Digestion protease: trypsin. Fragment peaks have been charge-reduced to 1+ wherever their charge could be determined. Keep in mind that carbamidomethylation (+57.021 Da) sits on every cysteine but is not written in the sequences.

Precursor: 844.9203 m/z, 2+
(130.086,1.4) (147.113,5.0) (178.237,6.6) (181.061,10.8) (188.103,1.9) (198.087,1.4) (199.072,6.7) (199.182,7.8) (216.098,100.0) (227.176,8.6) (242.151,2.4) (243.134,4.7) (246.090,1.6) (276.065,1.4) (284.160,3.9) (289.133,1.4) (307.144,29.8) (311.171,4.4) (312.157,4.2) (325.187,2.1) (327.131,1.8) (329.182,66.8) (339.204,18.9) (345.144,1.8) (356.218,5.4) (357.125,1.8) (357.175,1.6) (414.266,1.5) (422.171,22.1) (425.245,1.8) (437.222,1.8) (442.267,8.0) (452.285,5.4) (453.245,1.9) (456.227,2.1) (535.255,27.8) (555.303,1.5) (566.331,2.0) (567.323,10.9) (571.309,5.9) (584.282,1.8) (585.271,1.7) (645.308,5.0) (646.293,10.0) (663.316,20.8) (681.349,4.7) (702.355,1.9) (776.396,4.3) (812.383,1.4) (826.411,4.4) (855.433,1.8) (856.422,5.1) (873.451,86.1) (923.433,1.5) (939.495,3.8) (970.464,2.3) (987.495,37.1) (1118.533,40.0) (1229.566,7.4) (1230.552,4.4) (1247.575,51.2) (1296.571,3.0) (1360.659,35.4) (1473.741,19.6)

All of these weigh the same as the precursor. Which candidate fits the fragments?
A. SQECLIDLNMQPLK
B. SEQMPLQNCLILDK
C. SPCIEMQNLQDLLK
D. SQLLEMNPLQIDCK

Candidate D. How many b and y ions match? 4 for A, 2 for B, 1 for C and 17 for D.

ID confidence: 99%
Annotated peaks:
130.086	y1-17
147.113	y1
188.103	a2
198.087	b2-18
199.072	b2-17
199.182	LL-28 internal
216.098	b2
227.176	LL internal
242.151	QL internal
243.134	LE internal
246.090	MN internal
276.065	DC internal
289.133	y2-18
307.144	y2
311.171	b3-18
312.157	b3-17
325.187	NPL internal
329.182	b3
339.204	PLQ internal
356.218	LLE internal
357.175	QID internal
422.171	y3
425.245	b4-17
442.267	b4
452.285	PLQI internal
453.245	NPLQ internal
456.227	MNPL internal
535.255	y4
571.309	b5
645.308	y5-18
646.293	y5-17
663.316	y5
702.355	b6
776.396	y6
855.433	y7-18
856.422	y7-17
873.451	y7
970.464	y8-17
987.495	y8
1118.533	y9
1229.566	y10-18
1230.552	y10-17
1247.575	y10
1360.659	y11
1473.741	y12